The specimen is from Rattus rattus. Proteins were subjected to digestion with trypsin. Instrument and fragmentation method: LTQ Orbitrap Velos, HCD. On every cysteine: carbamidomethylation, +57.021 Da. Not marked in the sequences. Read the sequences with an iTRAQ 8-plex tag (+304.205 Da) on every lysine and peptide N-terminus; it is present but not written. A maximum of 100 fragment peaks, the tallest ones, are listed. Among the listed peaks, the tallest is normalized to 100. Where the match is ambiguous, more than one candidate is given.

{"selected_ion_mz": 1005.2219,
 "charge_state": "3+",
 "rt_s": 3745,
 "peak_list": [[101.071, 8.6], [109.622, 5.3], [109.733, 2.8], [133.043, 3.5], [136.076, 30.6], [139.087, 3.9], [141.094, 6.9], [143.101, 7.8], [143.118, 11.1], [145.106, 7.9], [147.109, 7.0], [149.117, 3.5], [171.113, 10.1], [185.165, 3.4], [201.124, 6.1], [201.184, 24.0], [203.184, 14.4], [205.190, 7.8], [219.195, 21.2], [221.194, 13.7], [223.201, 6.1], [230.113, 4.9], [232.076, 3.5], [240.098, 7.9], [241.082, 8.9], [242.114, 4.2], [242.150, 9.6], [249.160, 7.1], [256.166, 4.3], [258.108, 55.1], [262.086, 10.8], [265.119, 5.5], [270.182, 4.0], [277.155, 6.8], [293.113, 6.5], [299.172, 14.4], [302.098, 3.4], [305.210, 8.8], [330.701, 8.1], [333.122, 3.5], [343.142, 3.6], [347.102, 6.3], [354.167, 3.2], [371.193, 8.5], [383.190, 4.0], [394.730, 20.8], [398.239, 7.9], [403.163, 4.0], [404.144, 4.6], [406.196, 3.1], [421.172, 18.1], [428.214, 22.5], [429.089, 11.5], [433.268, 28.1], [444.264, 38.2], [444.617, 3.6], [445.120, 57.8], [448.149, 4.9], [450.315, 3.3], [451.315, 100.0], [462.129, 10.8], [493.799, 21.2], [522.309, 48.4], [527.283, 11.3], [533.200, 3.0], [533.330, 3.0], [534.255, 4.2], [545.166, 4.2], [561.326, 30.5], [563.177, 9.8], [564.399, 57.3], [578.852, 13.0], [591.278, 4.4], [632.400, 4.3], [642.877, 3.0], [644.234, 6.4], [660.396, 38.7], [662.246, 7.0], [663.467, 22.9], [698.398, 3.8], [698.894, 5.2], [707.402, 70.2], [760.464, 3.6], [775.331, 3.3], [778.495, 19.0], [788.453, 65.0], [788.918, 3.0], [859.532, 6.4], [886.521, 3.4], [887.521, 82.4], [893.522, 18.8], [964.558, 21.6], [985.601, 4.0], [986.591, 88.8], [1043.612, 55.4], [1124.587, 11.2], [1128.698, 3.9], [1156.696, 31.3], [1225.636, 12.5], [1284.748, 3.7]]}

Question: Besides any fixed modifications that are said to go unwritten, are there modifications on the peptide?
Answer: No, none to report.

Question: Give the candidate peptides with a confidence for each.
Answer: QQVQVVGLQEYLVTCADDVIK
Conf.: almost certain, 99%

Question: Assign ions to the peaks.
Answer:
101.071 imm. Q
133.043 imm. C(cam)
136.076 imm. Y
143.118 int(GL-CO)
171.113 int(GL)
201.124 int(VT)
230.113 int(QE-CO)
232.076 int(CA)
240.098 int(QE-H2O)
242.150 int(LQ)
249.160 int(YL-CO)
256.166 int(VVG)
258.108 int(QE)
262.086 int(TC)
265.119 int(EY-CO)
270.182 int(VGL)
277.155 int(YL)
293.113 int(EY)
299.172 int(GLQ)
302.098 int(ADD)
305.210 tag ion
333.122 int(TCA)
347.102 int(CAD)
371.193 int(LQE)
398.239 int(VGLQ)
403.163 int(QEY-H2O)
406.196 int(EYL)
421.172 int(QEY)
428.214 int(GLQE)
433.268 b1+
448.149 int(TCAD)
451.315 y1+
462.129 int(CADD)
533.330 a2+
534.255 int(LQEY)
561.326 b2+
564.399 y2+
632.400 a3+
660.396 b3+
663.467 y3+
760.464 a4+
778.495 y4+
788.453 b4+
859.532 a5+
887.521 b5+
893.522 y5+
964.558 y6+
986.591 b6+
1043.612 b7+
1124.587 y7+
1128.698 a8+
1156.696 b8+
1225.636 y8+
1284.748 b9+

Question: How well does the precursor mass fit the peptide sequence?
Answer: The deviation from the calculated m/z of 1005.2211 is +0.8 ppm.

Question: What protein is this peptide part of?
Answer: Kinesin-like protein KIF2C (Kif2c, Q62909, Rattus norvegicus), residues 373 to 393.

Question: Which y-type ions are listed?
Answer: y1, y2, y3, y4, y5, y6, y7 and y8.

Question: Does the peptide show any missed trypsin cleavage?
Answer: No missed sites.